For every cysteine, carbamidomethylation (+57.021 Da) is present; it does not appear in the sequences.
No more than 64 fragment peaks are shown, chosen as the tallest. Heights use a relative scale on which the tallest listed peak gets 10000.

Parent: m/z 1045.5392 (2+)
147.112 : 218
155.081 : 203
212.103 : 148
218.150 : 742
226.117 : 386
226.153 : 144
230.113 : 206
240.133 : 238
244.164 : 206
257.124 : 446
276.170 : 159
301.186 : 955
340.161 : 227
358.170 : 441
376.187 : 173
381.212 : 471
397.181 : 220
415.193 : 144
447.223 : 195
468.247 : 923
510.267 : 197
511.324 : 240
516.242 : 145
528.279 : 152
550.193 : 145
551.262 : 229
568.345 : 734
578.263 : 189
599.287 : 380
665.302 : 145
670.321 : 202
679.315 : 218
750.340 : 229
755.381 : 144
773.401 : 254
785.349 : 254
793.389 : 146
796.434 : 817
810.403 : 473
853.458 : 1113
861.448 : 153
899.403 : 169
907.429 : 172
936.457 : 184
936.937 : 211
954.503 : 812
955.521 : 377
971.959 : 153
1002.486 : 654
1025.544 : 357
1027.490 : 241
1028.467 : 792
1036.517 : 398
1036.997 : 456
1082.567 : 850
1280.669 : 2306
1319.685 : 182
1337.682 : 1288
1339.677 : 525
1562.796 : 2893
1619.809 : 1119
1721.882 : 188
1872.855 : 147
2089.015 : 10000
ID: GAIGATGPQGPTGATGPMGPIGPK
Confidence in the match: 99%
Mods: none
Organism: Nematostella vectensis
Neutral mass: 2089.064 Da
Fragment matches: 147.112 [y1], 244.164 [y2], 301.186 [y3], 511.324 [y5], 568.345 [y6], 796.434 [y8], 853.458 [y9], 954.503 [y10], 1025.544 [y11], 1082.567 [y12], 1280.669 [y14], 1337.682 [y15], 1562.796 [y17], 1619.809 [y18], 528.279 [b7], 810.403 [b10], 226.153 [y2-H2O], 1319.685 [y15-H2O], 773.401 [y17-NH3++], 510.267 [b7-H2O], 793.389 [b10-NH3], 1036.517 [precursor-H2O++], 155.081 [internal GP], 212.103 [internal GAT-H2O], 226.117 [internal PQ], 230.113 [internal GAT], 340.161 [internal GPQG]

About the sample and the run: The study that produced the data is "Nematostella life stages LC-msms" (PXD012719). The analysed material came from Nematostella vectensis. The enzyme used for digestion was trypsin. Measurements were performed with Q Exactive as the instrument. The peak lists were processed by MaxQuant, which moves fragments of known charge to their 1+ m/z.